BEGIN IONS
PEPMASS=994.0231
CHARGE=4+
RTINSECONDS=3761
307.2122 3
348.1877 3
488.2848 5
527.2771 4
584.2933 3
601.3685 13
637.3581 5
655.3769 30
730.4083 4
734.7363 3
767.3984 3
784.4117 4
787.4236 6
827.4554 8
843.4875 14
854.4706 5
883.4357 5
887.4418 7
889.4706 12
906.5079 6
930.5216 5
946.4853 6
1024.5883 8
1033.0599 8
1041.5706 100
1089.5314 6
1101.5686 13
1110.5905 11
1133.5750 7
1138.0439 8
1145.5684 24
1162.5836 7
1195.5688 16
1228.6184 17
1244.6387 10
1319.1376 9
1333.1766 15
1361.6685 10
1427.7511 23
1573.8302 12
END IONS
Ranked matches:
  KPVYIEISC[+47.9847]NIADLFHPSFVRPAVPFSIEPPLSNK (0.40)
  other (0.60)
Peak identities: 307.21 (b3-18) | 348.19 (y3) | 488.28 (b4) | 601.37 (b5) | 637.36 (y6-18) | 655.38 (y6) | 730.41 (b6) | 767.40 (y7-17) | 784.41 (y7) | 843.49 (b7) | 930.52 (b8) | 946.49 (b16^2+) | 1033.06 (y19-17^2+) | 1041.57 (y19^2+) | 1101.57 (y20-17^2+) | 1162.58 (y31^3+) | 1195.57 (b10) | 1361.67 (b12-18)

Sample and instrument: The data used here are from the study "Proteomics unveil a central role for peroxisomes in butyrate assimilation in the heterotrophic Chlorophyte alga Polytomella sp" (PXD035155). Source organism: Polytomella sp. SAG 198.80. Recorded for this sample: strain: SAG 198.80; material: cells; medium: HBP medium with butyrate (1 gC/L); time: exponential growth phase. The sample was digested using trypsin. Measurements were performed with Q Exactive HF as the instrument.